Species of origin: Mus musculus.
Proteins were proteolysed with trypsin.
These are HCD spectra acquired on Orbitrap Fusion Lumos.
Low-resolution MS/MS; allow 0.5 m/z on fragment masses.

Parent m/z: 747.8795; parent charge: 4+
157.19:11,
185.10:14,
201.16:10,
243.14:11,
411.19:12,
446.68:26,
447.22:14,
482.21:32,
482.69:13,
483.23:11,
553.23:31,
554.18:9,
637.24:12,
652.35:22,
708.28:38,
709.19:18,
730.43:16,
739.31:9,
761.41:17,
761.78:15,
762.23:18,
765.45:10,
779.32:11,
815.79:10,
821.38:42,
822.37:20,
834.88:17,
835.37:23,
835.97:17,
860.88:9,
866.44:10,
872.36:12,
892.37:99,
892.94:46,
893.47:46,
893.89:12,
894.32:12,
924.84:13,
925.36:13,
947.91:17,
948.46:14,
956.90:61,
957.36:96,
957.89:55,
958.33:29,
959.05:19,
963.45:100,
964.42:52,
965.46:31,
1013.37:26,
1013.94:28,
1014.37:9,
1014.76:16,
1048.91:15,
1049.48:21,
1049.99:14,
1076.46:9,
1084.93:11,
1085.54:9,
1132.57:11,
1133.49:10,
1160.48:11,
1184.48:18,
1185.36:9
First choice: AADHLEALAAIEDFFLEHETLVTSM[Oxidation]AK
How sure: fairly high, 90%
Formula: C133H206N32O44S | Monoisotopic mass: 2987.4586 Da | Mass error: +10.1 ppm | Intensity explained: 51% | Backbone bonds with an ion: 12 of 26 | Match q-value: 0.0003 | From protein: Translation initiation factor eIF2B subunit epsilon (Eif2b5, Q8CHW4) | Protein's organism: Mus musculus
Ion assignments: b10 963.45, y15++ or b9 892.37, y16++ 957.36, b10 iso1 964.42, b8 821.38, b7 708.28, b10++ 482.21, y5 553.23, y17++ 1013.94, b9++ 446.68, y14++ 835.37, y6 652.35, y18++ 1049.48, b8 iso1 822.37, b7 iso1 709.19, y13++ or y20+++ 761.41, b6 637.24, b8++ 411.19, y10 1132.57, y8 866.44, y7 765.45, y10 iso1 1133.49, b11 1076.46, y5 iso1 554.18